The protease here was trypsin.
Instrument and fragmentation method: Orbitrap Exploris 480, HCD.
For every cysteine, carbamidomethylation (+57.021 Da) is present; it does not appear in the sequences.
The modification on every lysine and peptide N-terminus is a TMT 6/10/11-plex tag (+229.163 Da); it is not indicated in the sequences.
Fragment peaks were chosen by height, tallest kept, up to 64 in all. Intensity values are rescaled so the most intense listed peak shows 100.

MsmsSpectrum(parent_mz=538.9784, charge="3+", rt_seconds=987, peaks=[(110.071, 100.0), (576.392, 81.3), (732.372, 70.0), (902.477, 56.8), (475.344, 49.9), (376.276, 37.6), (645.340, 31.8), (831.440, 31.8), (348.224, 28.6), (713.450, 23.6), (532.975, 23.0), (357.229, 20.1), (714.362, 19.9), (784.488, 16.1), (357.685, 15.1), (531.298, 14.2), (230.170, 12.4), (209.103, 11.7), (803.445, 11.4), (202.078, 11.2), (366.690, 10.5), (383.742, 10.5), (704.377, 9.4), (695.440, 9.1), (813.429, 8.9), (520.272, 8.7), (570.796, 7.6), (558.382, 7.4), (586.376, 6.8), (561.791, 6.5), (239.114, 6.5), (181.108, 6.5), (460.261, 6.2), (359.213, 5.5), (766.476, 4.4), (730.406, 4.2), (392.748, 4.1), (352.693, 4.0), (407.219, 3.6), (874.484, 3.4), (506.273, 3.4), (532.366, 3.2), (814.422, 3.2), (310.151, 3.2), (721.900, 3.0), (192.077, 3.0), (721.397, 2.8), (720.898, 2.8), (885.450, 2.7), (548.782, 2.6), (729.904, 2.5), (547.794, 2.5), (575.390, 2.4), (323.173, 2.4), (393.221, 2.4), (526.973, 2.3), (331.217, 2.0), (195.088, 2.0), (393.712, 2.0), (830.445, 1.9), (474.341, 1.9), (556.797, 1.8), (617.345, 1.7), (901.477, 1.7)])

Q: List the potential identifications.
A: ETANSVAHTVK 0.99

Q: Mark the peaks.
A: 110.071 [Imm-H] | 181.108 [int. AH-CO] | 209.103 [int. AH] | 230.170 [intact tag] | 239.114 [int. HT] | 310.151 [int. AHT] | 331.217 [a1] | 348.224 [y4-H2O++] | 357.229 [y4++] | 359.213 [b1] | 376.276 [y1] | 383.742 [y5-H2O++] | 392.748 [y5++] | 460.261 [b2] | 475.344 [y2] | 520.272 [b8++] | 531.298 [b3] | 532.975 [precursor-H2O+++] | 558.382 [y3-H2O] | 561.791 [b9-H2O++] | 570.796 [b9++] | 576.392 [y3] | 617.345 [a4] | 645.340 [b4] | 695.440 [y4-H2O] | 704.377 [a5] | 713.450 [y4] | 714.362 [b5-H2O] | 732.372 [b5] | 766.476 [y5-H2O] | 784.488 [y5] | 803.445 [a6] | 813.429 [b6-H2O] | 814.422 [b6-NH3] | 831.440 [b6] | 874.484 [a7] | 885.450 [b7-NH3] | 902.477 [b7]

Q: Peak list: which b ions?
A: b1, b2, b3, b4, b5, b6, b7, b8 and b9.